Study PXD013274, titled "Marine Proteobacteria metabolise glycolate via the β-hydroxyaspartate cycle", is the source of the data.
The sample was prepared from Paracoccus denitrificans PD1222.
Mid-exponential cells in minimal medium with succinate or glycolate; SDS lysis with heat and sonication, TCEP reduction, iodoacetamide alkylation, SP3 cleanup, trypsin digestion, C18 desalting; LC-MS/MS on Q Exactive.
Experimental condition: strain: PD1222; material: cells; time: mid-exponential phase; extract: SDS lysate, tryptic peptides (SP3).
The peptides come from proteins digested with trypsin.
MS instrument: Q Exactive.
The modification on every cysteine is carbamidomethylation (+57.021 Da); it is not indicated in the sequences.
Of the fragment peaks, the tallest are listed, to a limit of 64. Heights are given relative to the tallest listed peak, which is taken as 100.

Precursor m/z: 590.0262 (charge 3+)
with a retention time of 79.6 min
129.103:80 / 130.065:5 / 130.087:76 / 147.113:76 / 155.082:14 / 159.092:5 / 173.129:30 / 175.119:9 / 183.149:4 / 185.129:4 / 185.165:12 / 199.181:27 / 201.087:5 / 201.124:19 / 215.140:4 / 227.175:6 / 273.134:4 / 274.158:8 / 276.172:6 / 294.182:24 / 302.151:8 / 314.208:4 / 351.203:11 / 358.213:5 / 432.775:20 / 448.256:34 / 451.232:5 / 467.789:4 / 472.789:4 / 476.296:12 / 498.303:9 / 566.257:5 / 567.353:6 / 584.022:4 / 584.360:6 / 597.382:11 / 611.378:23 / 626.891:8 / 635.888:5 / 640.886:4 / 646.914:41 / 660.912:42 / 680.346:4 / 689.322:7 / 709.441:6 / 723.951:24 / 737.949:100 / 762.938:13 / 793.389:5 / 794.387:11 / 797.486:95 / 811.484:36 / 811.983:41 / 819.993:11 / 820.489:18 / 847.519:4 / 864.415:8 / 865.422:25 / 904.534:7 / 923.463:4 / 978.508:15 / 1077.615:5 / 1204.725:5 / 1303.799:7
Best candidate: LIDRPIRPLFVPGFK (very strong, 99%)
Mods: none | Mass error: +0.5 ppm | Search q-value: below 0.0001 | Protein match: Polyribonucleotide nucleotidyltransferase (pnp, A1B5P9) | Protein positions: 94-108 | Species: Paracoccus denitrificans | Measured neutral mass: 1767.057 Da | Residues the ladder does not order: P5-R7, P8-F10
Peak annotations: b13^2 (737.95), y1-18 (129.10), y1-17 (130.09), y1 (147.11), b11^2 (660.91), b14^2 isotope (811.98), b14^2 (811.48), y4 (448.26), a2 (199.18), y2 (294.18), b10^2 (611.38), b7^2 (432.78), internal-PG (155.08), y13-17^2 (762.94), y12^3 (476.30), y3 (351.20), b4 (498.30), internal-PGF (302.15), y8 (904.53), b11-17 (1303.80), b12^2 (709.44), precursor-18^3 isotope (584.36), b2 (227.18), y2-18 (276.17), y11^2 (635.89), b10-17 (1204.73), internal-PLF (358.21), b8-17^2 (472.79), a3 (314.21), b7-17 (847.52), precursor-18^3 (584.02)